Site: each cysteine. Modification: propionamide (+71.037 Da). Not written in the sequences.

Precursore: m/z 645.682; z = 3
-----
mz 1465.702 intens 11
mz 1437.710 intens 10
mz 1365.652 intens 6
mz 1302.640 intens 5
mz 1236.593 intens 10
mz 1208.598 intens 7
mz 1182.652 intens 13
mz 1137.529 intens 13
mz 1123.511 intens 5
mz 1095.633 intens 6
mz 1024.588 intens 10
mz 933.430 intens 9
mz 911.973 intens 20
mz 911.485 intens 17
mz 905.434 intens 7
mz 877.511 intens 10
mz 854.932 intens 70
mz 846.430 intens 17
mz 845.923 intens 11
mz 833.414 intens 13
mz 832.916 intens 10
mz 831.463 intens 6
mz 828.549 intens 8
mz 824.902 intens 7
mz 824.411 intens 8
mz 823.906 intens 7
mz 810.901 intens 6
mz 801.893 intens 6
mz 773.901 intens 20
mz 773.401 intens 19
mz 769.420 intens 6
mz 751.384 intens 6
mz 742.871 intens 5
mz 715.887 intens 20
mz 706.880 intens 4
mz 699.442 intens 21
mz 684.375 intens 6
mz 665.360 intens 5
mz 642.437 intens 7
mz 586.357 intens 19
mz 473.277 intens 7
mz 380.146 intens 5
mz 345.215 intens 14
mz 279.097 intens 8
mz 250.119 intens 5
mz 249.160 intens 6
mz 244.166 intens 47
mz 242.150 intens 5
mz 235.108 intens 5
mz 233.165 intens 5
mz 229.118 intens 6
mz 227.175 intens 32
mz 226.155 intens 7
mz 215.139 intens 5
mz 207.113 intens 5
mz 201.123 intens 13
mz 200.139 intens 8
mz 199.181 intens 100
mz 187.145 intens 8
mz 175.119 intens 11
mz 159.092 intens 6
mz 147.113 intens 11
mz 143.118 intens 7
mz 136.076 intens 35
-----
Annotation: none
Peptide call: unassigned
Precursor neutral mass: 1934.024 Da

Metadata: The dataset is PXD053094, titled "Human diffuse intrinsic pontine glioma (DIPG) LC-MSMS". Origin (species): Homo sapiens. The sample: material: anti-Flag immunoprecipitate from whole-cell lysate; extract: Flag affinity pull-down, SDS-PAGE gel bands. Cleavage enzyme: trypsin. Mass spectrometer Q Exactive HF, fragmentation HCD.